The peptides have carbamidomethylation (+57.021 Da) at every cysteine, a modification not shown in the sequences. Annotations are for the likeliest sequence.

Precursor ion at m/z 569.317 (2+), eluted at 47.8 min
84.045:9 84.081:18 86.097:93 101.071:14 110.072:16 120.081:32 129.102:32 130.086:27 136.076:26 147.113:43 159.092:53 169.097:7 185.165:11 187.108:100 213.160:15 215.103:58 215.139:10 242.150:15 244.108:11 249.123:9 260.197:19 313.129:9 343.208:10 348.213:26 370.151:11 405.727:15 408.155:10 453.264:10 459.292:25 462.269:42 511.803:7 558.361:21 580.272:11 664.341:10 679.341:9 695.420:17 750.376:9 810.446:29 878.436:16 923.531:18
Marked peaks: 147.113 y(1), 260.197 y(2), 459.292 y(4), 558.361 y(5), 695.420 y(6), 348.213 y(6)++, 810.446 y(7), 405.727 y(7)++, 923.531 y(8), 462.269 y(8)++, 511.803 y(9)++, 215.103 b(2), 580.272 b(5), 679.341 b(6), 750.376 b(7), 878.436 b(8), 129.102 y(1)-H2O, 130.086 y(1)-NH3, 453.264 y(8)-H2O++, 187.108 a(2), 185.165 int. VL-CO, 213.160 int. VL, 242.150 int. QI, 84.045 imm(Q-NH3), 84.081 imm(K-NH3), 86.097 imm(L/I), 101.071 imm(Q), 110.072 imm(H)
Candidate: DVLDHVAQIK
Est. probability: 99%
Elemental formula: C50H84N14O16; Calculated mass: 1136.6190 Da; Cleavages seen: 9 of 9; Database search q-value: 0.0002; Order not shown by the fragments: none

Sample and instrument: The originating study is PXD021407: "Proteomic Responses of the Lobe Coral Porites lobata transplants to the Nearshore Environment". Biological source: Porites lobata. Sample details: material: coral fragment; extract: host S9 post-mitochondrial protein fraction, tryptic digest. Proteolytic enzyme: trypsin. Fragmentation was carried out by HCD, with Q Exactive as the instrument.